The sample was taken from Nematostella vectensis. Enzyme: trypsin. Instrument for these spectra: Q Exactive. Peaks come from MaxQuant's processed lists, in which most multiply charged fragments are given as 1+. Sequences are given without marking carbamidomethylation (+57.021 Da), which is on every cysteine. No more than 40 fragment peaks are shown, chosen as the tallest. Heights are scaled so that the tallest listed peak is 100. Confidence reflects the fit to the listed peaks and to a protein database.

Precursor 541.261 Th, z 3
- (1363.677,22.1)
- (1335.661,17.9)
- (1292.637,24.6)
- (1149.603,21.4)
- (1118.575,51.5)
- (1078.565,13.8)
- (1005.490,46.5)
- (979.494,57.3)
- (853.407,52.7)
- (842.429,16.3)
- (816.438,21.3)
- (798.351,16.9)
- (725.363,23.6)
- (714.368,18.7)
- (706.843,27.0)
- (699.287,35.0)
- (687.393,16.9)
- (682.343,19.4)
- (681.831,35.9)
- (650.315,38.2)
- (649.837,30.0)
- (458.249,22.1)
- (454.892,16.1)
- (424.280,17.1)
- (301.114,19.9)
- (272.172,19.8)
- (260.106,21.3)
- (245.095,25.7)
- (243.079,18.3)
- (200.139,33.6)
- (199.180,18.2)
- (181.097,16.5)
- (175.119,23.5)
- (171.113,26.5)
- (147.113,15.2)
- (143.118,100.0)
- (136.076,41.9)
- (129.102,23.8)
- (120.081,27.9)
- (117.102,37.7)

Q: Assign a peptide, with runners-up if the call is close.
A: VCPM(+15.99)LYQSHIAMR
How sure: 95%

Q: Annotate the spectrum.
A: 136.076 = imm Y, 175.119 = y1, 260.106 = b2, 454.892 = y11 3+, 649.837 = y11-CH4SO 2+, 681.831 = y11 2+, 714.368 = y6, 842.429 = y7, 1005.490 = y8, 1118.575 = y9